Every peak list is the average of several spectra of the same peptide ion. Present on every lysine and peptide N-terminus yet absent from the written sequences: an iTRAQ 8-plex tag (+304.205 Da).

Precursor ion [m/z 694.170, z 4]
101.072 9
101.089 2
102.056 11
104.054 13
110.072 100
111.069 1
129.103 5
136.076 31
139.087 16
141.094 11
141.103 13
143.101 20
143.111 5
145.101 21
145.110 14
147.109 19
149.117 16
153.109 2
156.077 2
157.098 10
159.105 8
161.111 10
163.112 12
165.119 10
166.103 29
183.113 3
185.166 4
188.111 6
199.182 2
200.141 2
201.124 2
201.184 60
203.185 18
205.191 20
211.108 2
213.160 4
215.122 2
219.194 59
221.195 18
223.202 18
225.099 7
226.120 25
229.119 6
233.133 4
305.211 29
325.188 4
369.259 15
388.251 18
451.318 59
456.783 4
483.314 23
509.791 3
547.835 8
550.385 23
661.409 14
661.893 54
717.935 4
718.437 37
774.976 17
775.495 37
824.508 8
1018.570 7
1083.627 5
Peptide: KLDELDLIVVDHPQVK
Confidence: 99%
PTMs: only the fixed ones | Formula: C105[13C]21H213N30[15N]3O35 | Intensity explained: 49% | Cleavages seen: 11 of 15 | Organism: Escherichia coli | Residues whose order the peaks leave open: L2-D3, L5-D6, V10-D11, P13-Q14
Peaks accounted for:
- 451.318: y1+
- 550.385: y2+
- 775.495: y4+
- 388.251: y4++
- 456.783: y5++
- 369.259: b1++
- 483.314: b3++
- 547.835: b4++
- 661.893: b6++
- 718.437: b7++
- 774.976: b8++
- 824.508: b9++
- 717.935: y10-NH3++
- 185.166: int IV-CO
- 201.124: int LD-CO
- 213.160: int IV
- 226.120: int PQ
- 229.119: int LD
- 325.188: int PQV
- 101.072: immonium Q
- 102.056: immonium E
- 110.072: immonium H
- 305.211: cleaved tag

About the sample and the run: Sampled organism(s): Escherichia coli. Fragmentation was carried out by HCD.